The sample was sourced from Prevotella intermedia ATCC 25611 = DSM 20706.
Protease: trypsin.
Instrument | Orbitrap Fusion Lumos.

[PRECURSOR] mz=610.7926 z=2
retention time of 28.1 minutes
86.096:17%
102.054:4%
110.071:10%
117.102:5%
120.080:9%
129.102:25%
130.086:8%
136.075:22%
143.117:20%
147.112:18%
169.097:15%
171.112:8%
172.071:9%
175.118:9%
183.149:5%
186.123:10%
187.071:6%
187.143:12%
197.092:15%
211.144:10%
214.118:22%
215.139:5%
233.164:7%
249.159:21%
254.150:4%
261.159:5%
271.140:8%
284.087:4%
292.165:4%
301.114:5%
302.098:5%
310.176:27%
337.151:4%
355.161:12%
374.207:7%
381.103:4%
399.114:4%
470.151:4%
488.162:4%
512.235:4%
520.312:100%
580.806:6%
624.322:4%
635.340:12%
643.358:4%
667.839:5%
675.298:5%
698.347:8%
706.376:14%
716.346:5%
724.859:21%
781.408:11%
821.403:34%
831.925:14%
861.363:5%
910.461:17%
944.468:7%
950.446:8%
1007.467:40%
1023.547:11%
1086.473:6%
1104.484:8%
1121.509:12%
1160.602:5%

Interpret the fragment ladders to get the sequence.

The precursor, m/z 610.7926 with charge state 2+, has neutral mass 1219.571 Da.

For the y series, read from the C-terminus and start from water plus a proton (19.018):
y1 147.112: +128.094 = K
y2 310.176: +163.064 = Y
y4 520.312: +210.136 = a mass that would fit L/I + P
y5 635.340: +115.028 = D
y6 706.376: +71.036 = A
y7 821.403: +115.027 = D
y8 950.446: +129.043 = E
y9 1007.467: +57.021 = G
y10 1121.509: +114.042 = N
Last y -> MH+ (whole peptide): 99.07 = V

b ions, from the N-terminus, starting at a proton (1.007):
b2 214.118: +213.111 = a mass that would fit G + R, or N + V
b3 271.140: +57.022 = G

Reading, N- to C-terminus: VNGEDAD[210.136]YK (unresolved stretches are given as masses).

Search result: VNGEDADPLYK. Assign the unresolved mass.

Gap 210.136 -> PL (210.137)
Total: 1219.572 Da calculated, 1219.571 Da from the precursor.

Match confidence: confident
Peak labels: 520.312 y4, 1007.467 y9, 821.403 y7, 310.176 y2, 129.102 y1-H2O, 136.075 Imm-Y, 214.118 b2, 147.112 y1, 86.096 Imm-L/I, 197.092 b2-NH3, 706.376 y6, 1121.509 y10, 635.340 y5, 211.144 internal-PL, 186.123 a2, 172.071 internal-NG, 130.086 y1-NH3, 271.140 b3, 1104.484 y10-NH3, 950.446 y8, 374.207 internal-PLY, 187.071 internal-GE, 301.114 internal-NGE, 183.149 internal-PL-CO, 302.098 internal-GED, 102.054 Imm-E, 292.165 y2-H2O, 284.087 internal-GED-H2O